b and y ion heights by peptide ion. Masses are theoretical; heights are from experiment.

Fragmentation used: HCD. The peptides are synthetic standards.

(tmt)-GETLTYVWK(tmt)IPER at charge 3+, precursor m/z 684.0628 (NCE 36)
175.119;100 "y1+"
287.192;7 "b1+"
304.162;3 "y2+"
401.214;52 "y3+"
416.234;21 "b2+"
436.282;4 "y5++"
514.298;21 "y4+"
517.282;28 "b3+"
529.321;16 "y6++"
578.856;8 "y7++"
630.366;26 "b4+"
660.387;9 "y8++"
710.911;12 "y9++"
731.414;44 "b5+"
767.453;4 "y10++"
768.945;57 "b9++"
817.977;8 "y11++"
825.487;26 "b10++"
871.556;15 "y5+"
894.477;30 "b6+"
938.535;27 "b12++"
993.545;22 "b7+"
1057.636;23 "y6+"
1156.704;8 "y7+"
1319.767;5 "y8+"
1420.815;5 "y9+"

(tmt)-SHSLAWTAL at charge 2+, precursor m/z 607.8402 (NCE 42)
132.102;16 "y1+"
203.139;17 "y2+"
304.187;3 "y3+"
317.202;18 "b1+"
327.692;48 "b4++"
363.211;42 "b5++"
454.261;45 "b2+"
456.250;4 "b6++"
506.774;12 "b7++"
541.293;100 "b3+"
542.293;16 "b8++"
654.377;70 "b4+"
725.414;85 "b5+"
911.494;3 "b6+"

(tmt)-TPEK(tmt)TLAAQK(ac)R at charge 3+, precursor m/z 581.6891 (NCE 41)
175.119;60 "y1+"
331.218;80 "b1+"
345.224;9 "y2+"
457.789;16 "b4++"
473.283;6 "y3+"
508.313;28 "b5++"
544.320;22 "y4+"
557.313;9 "b3+"
564.855;43 "b6++"
593.877;21 "y8++"
600.374;44 "b7++"
615.357;26 "y5+"
635.892;23 "b8++"
658.398;7 "y9++"
699.922;15 "b9++"
706.925;100 "y10++"
728.441;23 "y6+"
784.974;12 "b10++"
829.489;25 "y7+"
1186.747;4 "y8+"

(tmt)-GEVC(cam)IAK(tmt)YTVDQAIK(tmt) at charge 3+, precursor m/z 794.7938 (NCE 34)
287.192;8 "b1+"
376.276;97 "y1+"
416.234;33 "b2+"
489.360;34 "y2+"
515.303;23 "b3+"
560.397;25 "y3+"
608.860;51 "b7++"
675.333;21 "b4+"
688.456;67 "y4+"
690.391;34 "b8++"
740.915;49 "b9++"
762.464;28 "y9++"
788.417;25 "b5+"
790.450;21 "b10++"
797.982;15 "y10++"
803.482;34 "y5+"
847.963;100 "b11++"
854.524;9 "y11++"
859.455;14 "b6+"
902.551;15 "y6+"
911.992;28 "b12++"
934.539;10 "y12++"
947.511;27 "b13++"
984.074;7 "y13++"
1003.599;15 "y7+"
1004.053;19 "b14++"
1166.662;11 "y8+"

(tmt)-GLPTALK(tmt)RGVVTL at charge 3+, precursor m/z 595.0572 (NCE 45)
132.102;11 "y1+"
233.150;25 "y2+"
287.192;83 "b1+"
400.276;100 "b2+"
431.286;1 "y4+"
501.337;2 "y7++"
557.879;1 "y8++"
570.381;21 "b7++"
593.398;2 "y9++"
598.376;24 "b4+"
643.922;1 "y10++"
644.409;6 "y6+"
669.413;29 "b5+"
676.943;3 "b9++"
692.448;20 "y11++"
726.477;6 "b10++"
748.990;4 "y12++"
782.497;10 "b6+"
1001.667;3 "y7+"
1286.836;2 "y10+"
1383.889;4 "y11+"

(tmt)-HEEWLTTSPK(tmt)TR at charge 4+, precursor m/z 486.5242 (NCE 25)
184.118;1 "b1++"
248.639;4 "b2++"
313.161;22 "b3++"
340.540;1 "y7+++"
365.742;4 "y4++"
367.229;8 "b1+"
378.234;2 "y8+++"
406.200;29 "b4++"
409.258;6 "y5++"
440.261;2 "y9+++"
459.782;23 "y6++"
462.742;11 "b5++"
496.272;6 "b2+"
510.306;100 "y7++"
513.266;2 "b6++"
566.848;52 "y8++"
625.314;26 "b3+"
659.888;27 "y9++"
724.409;4 "y10++"
811.394;15 "b4+"
924.478;2 "b5+"

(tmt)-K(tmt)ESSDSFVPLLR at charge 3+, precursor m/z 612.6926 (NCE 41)
175.119;94 "y1+"
249.674;4 "y4++"
288.203;8 "y2+"
294.218;6 "b1++"
358.739;19 "b2++"
401.287;5 "y3+"
402.255;6 "b3++"
445.771;7 "b4++"
498.340;50 "y4+"
503.284;100 "b5++"
546.800;79 "b6++"
587.428;4 "b1+"
620.335;82 "b7++"
669.869;43 "b8++"
716.471;2 "b2+"
718.395;3 "b9++"
744.477;8 "y6+"
831.509;53 "y7+"
946.536;7 "y8+"
1005.562;9 "b5+"
1033.568;5 "y9+"
1092.594;8 "b6+"
1120.600;10 "y10+"
1239.662;8 "b7+"
1249.642;8 "y11+"
1338.731;3 "b8+"

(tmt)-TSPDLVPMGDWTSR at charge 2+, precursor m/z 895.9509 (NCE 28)
175.119;10 "y1+"
262.151;3 "y2+"
331.218;32 "b1+"
363.199;3 "y3+"
418.250;52 "b2+"
549.278;100 "y4+"
630.330;75 "b4+"
721.326;3 "y6+"
730.846;1 "y13++"
743.414;28 "b5+"
842.482;90 "b6+"
852.367;2 "y7+"
949.420;64 "y8+"
1048.488;11 "y9+"
1070.575;3 "b8+"
1127.597;2 "b9+"
1161.572;45 "y10+"
1242.624;39 "b10+"
1276.599;2 "y11+"
1373.652;25 "y12+"
1428.703;2 "b11+"
1460.684;11 "y13+"
1529.751;1 "b12+"
1616.783;3 "b13+"

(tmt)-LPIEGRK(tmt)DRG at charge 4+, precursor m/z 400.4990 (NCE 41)
232.140;18 "y2+"
287.514;4 "y5+++"
306.521;8 "y6+++"
343.254;100 "b1+"
347.167;4 "y3+"
352.716;6 "y4++"
419.581;9 "y9+++"
440.307;6 "b2+"
459.278;2 "y6++"
523.799;3 "y7++"
553.391;6 "b3+"
580.341;2 "y8++"
628.867;5 "y9++"
682.434;2 "b4+"

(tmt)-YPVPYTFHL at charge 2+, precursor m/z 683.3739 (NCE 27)
269.161;100 "y2+"
393.234;35 "b1+"
416.229;16 "y3+"
490.286;2 "b2+"
517.277;8 "y4+"
589.355;39 "b3+"
617.827;60 "b8++"
680.340;1 "y5+"
777.393;10 "y6+"
849.471;8 "b5+"
950.518;15 "b6+"
973.514;8 "y8+"
1097.587;37 "b7+"

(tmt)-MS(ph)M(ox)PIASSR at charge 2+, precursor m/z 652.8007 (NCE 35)
175.119;100 "y1+"
262.151;22 "y2+"
349.183;25 "y3+"
361.211;73 "b1+"
420.220;22 "y4+"
528.209;33 "b2+"
533.304;10 "y5+"
630.357;98 "y6+"
675.244;11 "b3+"
777.392;23 "y7+"
885.381;4 "b5+"
956.418;6 "b6+"

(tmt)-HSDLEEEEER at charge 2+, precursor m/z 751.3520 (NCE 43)
175.119;100 "y1+"
304.162;91 "y2+"
367.229;46 "b1+"
406.211;20 "b5++"
433.204;32 "y3+"
454.261;13 "b2+"
470.732;10 "b6++"
535.254;3 "b7++"
562.247;34 "y4+"
569.288;94 "b3+"
682.372;23 "b4+"
691.289;28 "y5+"
811.415;34 "b5+"
820.332;10 "y6+"
933.416;63 "y7+"
940.457;20 "b6+"
1048.443;7 "y8+"
1069.500;10 "b7+"
1135.475;29 "y9+"
1198.542;6 "b8+"